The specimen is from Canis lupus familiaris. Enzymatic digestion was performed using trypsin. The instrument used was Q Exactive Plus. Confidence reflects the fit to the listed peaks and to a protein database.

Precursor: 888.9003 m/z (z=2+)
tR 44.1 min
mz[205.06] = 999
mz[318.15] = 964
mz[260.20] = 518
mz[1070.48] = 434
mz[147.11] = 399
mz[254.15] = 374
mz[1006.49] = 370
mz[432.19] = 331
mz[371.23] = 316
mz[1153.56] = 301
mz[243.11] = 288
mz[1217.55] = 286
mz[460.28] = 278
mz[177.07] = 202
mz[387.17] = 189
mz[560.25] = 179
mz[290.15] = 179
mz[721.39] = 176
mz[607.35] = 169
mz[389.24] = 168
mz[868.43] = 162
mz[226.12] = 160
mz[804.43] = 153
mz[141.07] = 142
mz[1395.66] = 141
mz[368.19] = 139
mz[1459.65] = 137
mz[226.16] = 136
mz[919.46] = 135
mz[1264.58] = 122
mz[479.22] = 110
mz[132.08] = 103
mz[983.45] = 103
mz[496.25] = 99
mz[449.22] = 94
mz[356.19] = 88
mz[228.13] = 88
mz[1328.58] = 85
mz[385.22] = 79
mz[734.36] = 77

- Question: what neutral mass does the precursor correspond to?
  From (m/z − 1.00728) × 2 we get 1775.786 Da.

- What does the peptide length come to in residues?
  Residues: 15.

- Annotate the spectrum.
  147.11: y1
260.20: y2
389.24: y3
460.28: y4
607.35: y5
721.39: y6
868.43: y7
983.45: y8
1070.48: y9
1217.55: y10
1459.65: y12
205.06: b2
318.15: b3
432.19: b4
560.25: b5
371.23: y3-18
804.43: y7-64
919.46: y8-64
1006.49: y9-64
1328.58: y11-17
1395.66: y12-64
141.07: b2-64
254.15: b3-64
368.19: b4-64
496.25: b5-64
177.07: a2
290.15: a3
228.13: int(LN)
243.11: int(NQ)
356.19: int(LNQ)

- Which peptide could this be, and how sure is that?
  M[Oxidation]GLNQFSDM[Oxidation]NFAEIK
Chance of being right: 99%